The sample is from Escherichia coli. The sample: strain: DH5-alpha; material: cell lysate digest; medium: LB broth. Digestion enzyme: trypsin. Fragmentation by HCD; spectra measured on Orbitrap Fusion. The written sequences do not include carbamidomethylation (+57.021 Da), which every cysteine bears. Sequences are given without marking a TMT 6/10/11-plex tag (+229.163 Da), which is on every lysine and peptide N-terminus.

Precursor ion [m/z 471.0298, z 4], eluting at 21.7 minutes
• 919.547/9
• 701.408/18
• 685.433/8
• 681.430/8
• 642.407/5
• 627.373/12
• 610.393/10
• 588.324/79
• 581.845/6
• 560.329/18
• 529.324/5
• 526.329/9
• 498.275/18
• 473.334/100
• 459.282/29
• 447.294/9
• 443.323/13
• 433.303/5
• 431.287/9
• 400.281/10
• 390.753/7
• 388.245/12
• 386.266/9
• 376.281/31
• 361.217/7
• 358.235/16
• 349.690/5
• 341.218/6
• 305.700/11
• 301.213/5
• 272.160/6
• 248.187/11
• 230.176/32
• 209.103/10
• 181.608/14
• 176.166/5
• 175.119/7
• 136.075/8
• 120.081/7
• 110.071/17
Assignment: GTAEIESALVAHPK (confidence 0.99)
Share of listed intensity explained: 64%
Bonds covered: 11 of 13
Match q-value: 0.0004
Stretches of unproven order: G1-T2, S7-A8
Fragment matches: 473.334 is y2, 588.324 is b4, 376.281 is y1, 459.282 is b3, 560.329 is a4, 701.408 is b5, 110.071 is imm(H), 388.245 is b2, 305.700 is y3²⁺, 209.103 is internal-AH, 610.393 is y3, 431.287 is a3, 526.329 is y8²⁺, 447.294 is y6²⁺, 681.430 is y4, 390.753 is y5²⁺, 341.218 is y4²⁺, 581.845 is y9-H2O²⁺